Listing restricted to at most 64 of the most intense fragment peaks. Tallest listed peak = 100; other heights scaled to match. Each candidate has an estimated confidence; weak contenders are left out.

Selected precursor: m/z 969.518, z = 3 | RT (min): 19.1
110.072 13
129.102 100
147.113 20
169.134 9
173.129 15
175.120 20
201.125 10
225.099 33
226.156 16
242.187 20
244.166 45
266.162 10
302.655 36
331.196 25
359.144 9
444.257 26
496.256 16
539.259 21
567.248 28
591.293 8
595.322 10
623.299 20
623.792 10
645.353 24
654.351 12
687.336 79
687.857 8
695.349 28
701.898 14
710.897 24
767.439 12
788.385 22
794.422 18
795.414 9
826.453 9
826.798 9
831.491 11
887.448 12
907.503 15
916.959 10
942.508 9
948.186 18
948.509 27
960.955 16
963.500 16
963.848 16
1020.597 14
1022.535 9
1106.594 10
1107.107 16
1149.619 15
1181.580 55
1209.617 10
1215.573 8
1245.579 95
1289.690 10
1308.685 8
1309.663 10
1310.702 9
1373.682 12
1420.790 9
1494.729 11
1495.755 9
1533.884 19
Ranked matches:
1. SLNDHKVLLEGTLLKPNM(+15.99)VTPGSDSPK - very strong
Backbone bonds with an ion: 17 of 26 | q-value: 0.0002 | Protein match: Fructose-bisphosphate aldolase (LOC100832935, I1GXE4)
Peaks accounted for: immonium H = 110.072, y1-H2O = 129.102, y1 = 147.113, a2 = 173.129, b2 = 201.125, y2-H2O = 226.156, int LK = 242.187, y2 = 244.166, int HK = 266.162, y3 = 331.196, a5 = 539.259, b5 = 567.248, y12-CH4SO++ = 591.293, b11-NH3++ = 595.322, y12++ = 623.299, b12-H2O++ = 645.353, b12++ = 654.351, y7 = 687.336, b6 = 695.349, b13-H2O++ = 701.898, b13++ = 710.897, b14++ = 767.439, y8 = 788.385, b7 = 794.422, b15++ = 831.491, y9 = 887.448, b8 = 907.503, prec-CH4SO+++ = 948.186, prec-H2O+++ = 963.500, prec-NH3+++ = 963.848, b9 = 1020.597, y21++ = 1106.594, b10 = 1149.619, y12-CH4SO = 1181.580, y12 = 1245.579, b12-H2O = 1289.690, y13 = 1373.682, b13 = 1420.790, b14 = 1533.884

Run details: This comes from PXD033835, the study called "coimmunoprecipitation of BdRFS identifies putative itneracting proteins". The sample was obtained from Brachypodium distachyon. Sample conditions: material: leaf; health: healthy; extract: co-immunoprecipitation eluate, in-gel trypsin digest. Digested with trypsin. Note that the data were acquired on Q Exactive HF with HCD fragmentation.